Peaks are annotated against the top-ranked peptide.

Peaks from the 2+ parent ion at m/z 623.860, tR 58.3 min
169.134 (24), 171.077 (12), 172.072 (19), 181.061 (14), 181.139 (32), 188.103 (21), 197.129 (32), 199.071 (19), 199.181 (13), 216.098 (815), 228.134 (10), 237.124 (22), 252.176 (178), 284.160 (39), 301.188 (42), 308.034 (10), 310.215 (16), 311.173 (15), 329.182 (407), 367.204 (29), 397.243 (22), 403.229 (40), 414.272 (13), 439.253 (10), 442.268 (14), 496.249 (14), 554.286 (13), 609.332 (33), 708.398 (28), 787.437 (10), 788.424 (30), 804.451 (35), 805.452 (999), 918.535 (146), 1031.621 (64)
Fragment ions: 181.139 -> y(1), 252.176 -> y(2), 367.204 -> y(3), 496.249 -> y(4), 609.332 -> y(5), 708.398 -> y(6), 805.452 -> y(7), 403.229 -> y(7)²⁺, 918.535 -> y(8), 1031.621 -> y(9), 216.098 -> b(2), 329.182 -> b(3), 442.268 -> b(4), 787.437 -> y(7)-H2O, 788.424 -> y(7)-NH3, 199.071 -> b(2)-NH3, 311.173 -> b(3)-H2O, 188.103 -> a(2), 301.188 -> a(3), 414.272 -> a(4), 169.134 -> PV-CO internal, 197.129 -> PV internal, 228.134 -> NI internal, 310.215 -> IPV internal, 439.253 -> PVIE internal, 554.286 -> PVIED internal
Proposed sequence: TNIIPVIEDAR[+6.0201] [medium, 80%]; alternatively TNIIPVLEDAR[+6.0201] [very low, 20%]
Measured neutral mass: 1245.705 Da

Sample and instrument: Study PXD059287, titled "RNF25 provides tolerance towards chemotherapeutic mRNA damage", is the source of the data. The analysed material came from Homo sapiens. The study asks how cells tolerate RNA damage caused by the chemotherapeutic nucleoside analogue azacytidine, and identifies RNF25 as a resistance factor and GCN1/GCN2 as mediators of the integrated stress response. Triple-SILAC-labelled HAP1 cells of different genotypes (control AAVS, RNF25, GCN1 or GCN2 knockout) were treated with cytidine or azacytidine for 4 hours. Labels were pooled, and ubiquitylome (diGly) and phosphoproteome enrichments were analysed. Sample details: strain: HAP1; material: cells; dose: 5 µM; time: 4 hours; extract: diGly (ubiquitin remnant) peptide enrichment. The proteins were cleaved with trypsin. The peptide ions were fragmented by HCD; the mass spectrometer was Q Exactive Plus.